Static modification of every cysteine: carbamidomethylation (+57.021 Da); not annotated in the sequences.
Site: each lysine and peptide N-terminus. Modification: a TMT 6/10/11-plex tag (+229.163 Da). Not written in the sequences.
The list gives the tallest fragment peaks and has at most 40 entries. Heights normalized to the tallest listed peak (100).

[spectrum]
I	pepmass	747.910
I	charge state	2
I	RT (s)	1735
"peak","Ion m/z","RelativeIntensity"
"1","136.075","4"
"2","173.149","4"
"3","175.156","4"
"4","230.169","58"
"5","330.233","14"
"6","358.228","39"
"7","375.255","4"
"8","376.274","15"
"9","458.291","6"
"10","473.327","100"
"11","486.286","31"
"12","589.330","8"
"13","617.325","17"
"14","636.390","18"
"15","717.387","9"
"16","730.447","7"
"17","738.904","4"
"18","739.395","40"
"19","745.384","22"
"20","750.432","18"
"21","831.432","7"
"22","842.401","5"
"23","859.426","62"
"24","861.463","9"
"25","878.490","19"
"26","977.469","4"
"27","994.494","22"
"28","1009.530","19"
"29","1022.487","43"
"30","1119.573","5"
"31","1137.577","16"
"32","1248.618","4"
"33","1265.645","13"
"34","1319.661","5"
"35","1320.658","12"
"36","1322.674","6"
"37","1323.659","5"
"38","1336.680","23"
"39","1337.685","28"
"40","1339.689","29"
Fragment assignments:
m/z 376.274: y(1)
m/z 473.327: y(2)
m/z 636.390: y(3)
m/z 750.432: y(4)
m/z 878.490: y(5)
m/z 1009.530: y(6)
m/z 358.228: b(1)
m/z 486.286: b(2)
m/z 617.325: b(3)
m/z 745.384: b(4)
m/z 859.426: b(5)
m/z 1022.487: b(6)
m/z 861.463: y(5)-17
m/z 842.401: b(5)-17
m/z 330.233: a(1)
m/z 458.291: a(2)
m/z 589.330: a(3)
m/z 717.387: a(4)
m/z 831.432: a(5)
m/z 994.494: a(6)
m/z 738.904: prec-18(2+)
m/z 739.395: prec-17(2+)
m/z 136.075: imm(Y)
m/z 230.169: whole tag
Ranking:
#1 QQMQNYPK (0.99)
Elemental formula: C60[13C]8H109N15[15N]2O18S
Calculated monoisotopic mass: 1493.8066 Da
Intensity explained: 78%
Backbone bonds with an ion: 7 of 7
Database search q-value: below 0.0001
Protein: CD63 antigen (CD63, Q76B49)
Residues: 121-128
Measured neutral mass: 1493.805 Da
Residues the ladder does not order: none

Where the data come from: The sample is from Felis catus. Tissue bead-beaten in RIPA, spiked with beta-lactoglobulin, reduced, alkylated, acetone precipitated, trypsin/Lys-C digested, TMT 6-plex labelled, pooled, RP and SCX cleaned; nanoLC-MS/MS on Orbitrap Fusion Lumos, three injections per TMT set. The digest was prepared with trypsin. Spectra were acquired on Orbitrap Fusion Lumos.